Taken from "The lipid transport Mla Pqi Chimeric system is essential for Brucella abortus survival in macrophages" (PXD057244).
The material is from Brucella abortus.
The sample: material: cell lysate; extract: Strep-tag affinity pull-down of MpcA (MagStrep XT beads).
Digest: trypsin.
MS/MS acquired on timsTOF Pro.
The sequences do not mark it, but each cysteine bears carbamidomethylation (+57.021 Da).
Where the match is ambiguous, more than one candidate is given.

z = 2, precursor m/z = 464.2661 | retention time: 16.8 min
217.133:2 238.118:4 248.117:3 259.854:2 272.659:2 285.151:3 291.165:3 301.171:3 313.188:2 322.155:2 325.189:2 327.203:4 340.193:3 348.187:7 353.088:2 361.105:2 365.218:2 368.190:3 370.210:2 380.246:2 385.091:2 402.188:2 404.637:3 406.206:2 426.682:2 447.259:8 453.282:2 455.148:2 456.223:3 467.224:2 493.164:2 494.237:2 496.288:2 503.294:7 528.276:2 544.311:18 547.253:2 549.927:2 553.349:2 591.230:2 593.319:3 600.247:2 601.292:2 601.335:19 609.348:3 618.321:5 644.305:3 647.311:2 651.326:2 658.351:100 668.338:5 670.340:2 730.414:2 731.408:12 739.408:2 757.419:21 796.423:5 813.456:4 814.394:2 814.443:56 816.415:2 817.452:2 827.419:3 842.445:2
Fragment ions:
- 658.351: y8+
- 814.443: y10+
- 757.419: y9+
- 601.335: y7+
- 544.311: y6+
- 447.259: y5+
- 348.187: y4+
- 796.423: y10-H2O+
- 327.203: b4+
- 291.165: y3+
- 301.171: y7++
- 272.659: y6++
- 370.210: y9-H2O++
- 739.408: y9-H2O+
Candidate sequences:
- IGVGGPVGSGK: 99%
Chemical formula: C40H70N12O13 | Monoisotopic mass: 926.5185 Da | Precursor error: -1.0 ppm | Matched intensity: 65% | Backbone bonds with an ion: 8 of 10 | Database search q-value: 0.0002 | Source protein: Urease accessory protein UreG 2 (ureG2, Q57CE5) | Position in protein: 7-17 | Observed mass: 926.518 Da | Stretches of unproven order: S9-K11